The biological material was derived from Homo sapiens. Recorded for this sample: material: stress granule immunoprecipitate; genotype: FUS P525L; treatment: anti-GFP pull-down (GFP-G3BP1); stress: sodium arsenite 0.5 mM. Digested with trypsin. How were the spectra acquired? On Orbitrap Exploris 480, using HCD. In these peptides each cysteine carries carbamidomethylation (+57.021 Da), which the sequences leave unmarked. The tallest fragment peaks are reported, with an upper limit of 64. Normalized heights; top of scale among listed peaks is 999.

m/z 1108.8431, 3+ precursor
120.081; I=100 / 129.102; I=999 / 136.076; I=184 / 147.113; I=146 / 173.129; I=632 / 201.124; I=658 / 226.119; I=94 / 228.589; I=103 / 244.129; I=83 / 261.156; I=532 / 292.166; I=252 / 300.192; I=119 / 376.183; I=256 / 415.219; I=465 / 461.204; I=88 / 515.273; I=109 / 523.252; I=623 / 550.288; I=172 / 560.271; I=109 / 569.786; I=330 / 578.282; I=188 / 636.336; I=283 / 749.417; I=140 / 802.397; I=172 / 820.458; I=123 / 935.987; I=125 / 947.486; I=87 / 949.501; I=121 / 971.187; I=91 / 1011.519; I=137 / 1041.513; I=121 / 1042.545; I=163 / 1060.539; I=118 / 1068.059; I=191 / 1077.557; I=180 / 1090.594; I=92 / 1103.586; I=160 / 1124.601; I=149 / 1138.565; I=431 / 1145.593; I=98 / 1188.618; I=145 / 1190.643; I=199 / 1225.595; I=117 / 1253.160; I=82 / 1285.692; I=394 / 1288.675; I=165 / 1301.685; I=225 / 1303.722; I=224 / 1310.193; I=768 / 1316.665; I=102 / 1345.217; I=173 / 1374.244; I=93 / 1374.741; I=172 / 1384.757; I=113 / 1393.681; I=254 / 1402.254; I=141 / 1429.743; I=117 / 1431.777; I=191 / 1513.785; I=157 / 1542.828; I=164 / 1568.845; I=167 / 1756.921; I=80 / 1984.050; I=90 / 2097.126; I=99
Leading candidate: LEESPFVPYDFMNSSTSPASPPGSIGDGWPR
Reliability: possible
Alternatives: none in contention
Peak assignments:
120.081; I=100 = imm(F) / 129.102; I=999 = ? / 136.076; I=184 = imm(Y) / 147.113; I=146 = ? / 173.129; I=632 = ? / 201.124; I=658 = ? / 226.119; I=94 = ? / 228.589; I=103 = ? / 244.129; I=83 = ? / 261.156; I=532 = ? / 292.166; I=252 = ? / 300.192; I=119 = ? / 376.183; I=256 = ? / 415.219; I=465 = ? / 461.204; I=88 = ? / 515.273; I=109 = y4 / 523.252; I=623 = ? / 550.288; I=172 = ? / 560.271; I=109 = ? / 569.786; I=330 = y11++ / 578.282; I=188 = ? / 636.336; I=283 = ? / 749.417; I=140 = ? / 802.397; I=172 = b7 / 820.458; I=123 = ? / 935.987; I=125 = ? / 947.486; I=87 = ? / 949.501; I=121 = ? / 971.187; I=91 = ? / 1011.519; I=137 = ? / 1041.513; I=121 = y10 / 1042.545; I=163 = ? / 1060.539; I=118 = ? / 1068.059; I=191 = ? / 1077.557; I=180 = ? / 1090.594; I=92 = ? / 1103.586; I=160 = ? / 1124.601; I=149 = ? / 1138.565; I=431 = y11 / 1145.593; I=98 = ? / 1188.618; I=145 = ? / 1190.643; I=199 = ? / 1225.595; I=117 = y12 / 1253.160; I=82 = ? / 1285.692; I=394 = ? / 1288.675; I=165 = ? / 1301.685; I=225 = ? / 1303.722; I=224 = ? / 1310.193; I=768 = ? / 1316.665; I=102 = ? / 1345.217; I=173 = ? / 1374.244; I=93 = ? / 1374.741; I=172 = ? / 1384.757; I=113 = ? / 1393.681; I=254 = y14 / 1402.254; I=141 = ? / 1429.743; I=117 = ? / 1431.777; I=191 = ? / 1513.785; I=157 = ? / 1542.828; I=164 = ? / 1568.845; I=167 = ? / 1756.921; I=80 = ? / 1984.050; I=90 = ? / 2097.126; I=99 = ?